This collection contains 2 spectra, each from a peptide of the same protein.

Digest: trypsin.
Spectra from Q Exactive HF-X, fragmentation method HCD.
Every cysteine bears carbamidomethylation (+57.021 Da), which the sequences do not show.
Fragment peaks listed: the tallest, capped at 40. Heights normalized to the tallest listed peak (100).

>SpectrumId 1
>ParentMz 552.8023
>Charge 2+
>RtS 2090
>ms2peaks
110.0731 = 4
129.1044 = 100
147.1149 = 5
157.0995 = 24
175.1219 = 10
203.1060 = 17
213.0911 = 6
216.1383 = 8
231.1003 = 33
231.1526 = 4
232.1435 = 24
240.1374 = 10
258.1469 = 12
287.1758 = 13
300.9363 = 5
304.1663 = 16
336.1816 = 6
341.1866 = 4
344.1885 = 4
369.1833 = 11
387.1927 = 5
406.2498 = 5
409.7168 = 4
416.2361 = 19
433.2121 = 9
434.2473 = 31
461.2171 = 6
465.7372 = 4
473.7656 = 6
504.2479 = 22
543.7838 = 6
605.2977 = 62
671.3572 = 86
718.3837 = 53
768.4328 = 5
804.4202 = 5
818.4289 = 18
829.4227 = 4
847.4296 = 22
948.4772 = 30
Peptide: ASKFPLGGN(deam)GR
Probability correct: 0.95
Also possible: none
Identified fragments: 175.1219 [y1]; 232.1435 [y2]; 287.1758 [b3]; 336.1816 [y7^2]; 406.2498 [a4]; 409.7168 [y8^2]; 416.2361 [b4-18]; 434.2473 [b4]; 461.2171 [y5]; 473.7656 [y9^2]; 671.3572 [y7]; 818.4289 [y8]

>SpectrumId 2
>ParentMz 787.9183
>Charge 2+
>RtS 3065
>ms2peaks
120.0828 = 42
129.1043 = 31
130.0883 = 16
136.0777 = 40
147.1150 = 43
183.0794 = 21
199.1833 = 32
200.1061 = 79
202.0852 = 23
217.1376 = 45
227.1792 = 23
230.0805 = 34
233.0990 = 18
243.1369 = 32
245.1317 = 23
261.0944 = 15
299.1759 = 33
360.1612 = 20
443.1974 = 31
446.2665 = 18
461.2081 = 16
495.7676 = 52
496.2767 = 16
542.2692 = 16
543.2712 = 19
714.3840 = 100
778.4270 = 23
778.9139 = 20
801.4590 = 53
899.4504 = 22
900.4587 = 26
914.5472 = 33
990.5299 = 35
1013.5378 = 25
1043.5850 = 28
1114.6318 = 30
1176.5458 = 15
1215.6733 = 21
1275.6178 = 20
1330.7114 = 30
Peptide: FPN(deam)TAEIGLEQAGVK
Probability correct: 0.99
Also possible: none
Identified fragments: 120.0828 [imm. F]; 129.1043 [y1-18]; 130.0883 [y1-17]; 147.1150 [y1]; 200.1061 [internal-QA]; 217.1376 [a2]; 243.1369 [internal-EI]; 245.1317 [b2]; 360.1612 [b3]; 443.1974 [b4-18]; 461.2081 [b4]; 714.3840 [y14^2]; 778.9139 [p-18^2]; 801.4590 [y8]; 914.5472 [y9]; 1043.5850 [y10]; 1114.6318 [y11]; 1215.6733 [y12]; 1330.7114 [y13]

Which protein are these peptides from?
Dihydrolipoyl dehydrogenase (lpdA, A0A1D2LH46, Brochothrix thermosphacta).

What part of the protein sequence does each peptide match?
FPNTAEIGLEQAGVK (275-289), ASKFPLGGNGR (377-387).

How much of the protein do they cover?
26 out of 467 residues (6%).